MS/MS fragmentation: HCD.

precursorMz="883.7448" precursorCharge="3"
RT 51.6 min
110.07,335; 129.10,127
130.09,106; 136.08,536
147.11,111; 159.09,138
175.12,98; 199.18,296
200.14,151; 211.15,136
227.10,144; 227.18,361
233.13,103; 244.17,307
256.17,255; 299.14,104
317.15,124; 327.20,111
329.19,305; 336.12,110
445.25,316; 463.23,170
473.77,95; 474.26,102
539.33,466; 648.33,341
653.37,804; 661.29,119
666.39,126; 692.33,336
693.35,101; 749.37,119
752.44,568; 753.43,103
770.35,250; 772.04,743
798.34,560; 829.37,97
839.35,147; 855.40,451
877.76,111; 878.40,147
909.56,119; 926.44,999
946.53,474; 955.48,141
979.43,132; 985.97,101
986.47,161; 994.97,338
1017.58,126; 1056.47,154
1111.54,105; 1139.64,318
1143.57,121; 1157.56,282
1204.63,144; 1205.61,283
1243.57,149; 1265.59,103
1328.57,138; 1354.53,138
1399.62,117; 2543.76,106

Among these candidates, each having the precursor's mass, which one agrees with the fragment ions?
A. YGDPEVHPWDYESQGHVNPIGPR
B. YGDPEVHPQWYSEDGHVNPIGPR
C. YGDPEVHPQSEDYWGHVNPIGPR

Answer: C, YGDPEVHPQSEDYWGHVNPIGPR. Number of matched b and y ions: 15 for A, 15 for B and 17 for C.

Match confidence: secure
Peak identities: 175.12 [y1], 329.19 [y3], 539.33 [y5], 653.37 [y6], 752.44 [y7], 445.25 [y8++], 946.53 [y9], 473.77 [y9++], 648.33 [y11++], 926.44 [y16++], 994.97 [y17++], 1157.56 [y20++], 772.04 [y20+++], 1243.57 [y22++], 336.12 [b3], 661.29 [b6], 798.34 [b7], 1354.53 [b12], 985.97 [y17-H2O++], 986.47 [y17-NH3++], 770.35 [a7], 211.15 [internal PI], 227.10 [internal PE], 463.23 [internal PEVH], 110.07 [imm H], 136.08 [imm Y], 159.09 [imm W]